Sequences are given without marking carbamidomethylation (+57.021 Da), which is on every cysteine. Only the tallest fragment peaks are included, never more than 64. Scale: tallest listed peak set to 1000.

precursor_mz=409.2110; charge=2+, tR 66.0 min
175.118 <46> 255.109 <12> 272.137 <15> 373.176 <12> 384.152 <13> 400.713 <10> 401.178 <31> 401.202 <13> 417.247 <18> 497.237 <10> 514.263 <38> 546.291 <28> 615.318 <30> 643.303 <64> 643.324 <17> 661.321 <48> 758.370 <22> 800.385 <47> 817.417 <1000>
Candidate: VGDKNER
Certainty: 0.95
Other possibilities: none found
Mods: none
Formula: C32H56N12O13
Calculated mass: 816.4090 Da
Cleavages seen: 4 of 6
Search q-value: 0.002
From protein: DEAD/DEAH box helicase (B0X69_06125, A0A4Y4WUD2)
Location: 648-654
Order taken from the database: V1-G2, K4-N5
Fragment matches:
643.303,b6
661.321,y5
175.118,y1
514.263,b5
401.178,y3-NH3
546.291,y4
643.324,y5-H2O
497.237,b5-NH3

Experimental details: The sample: organism: Helicobacter pylori. Peptides were produced with trypsin as the protease.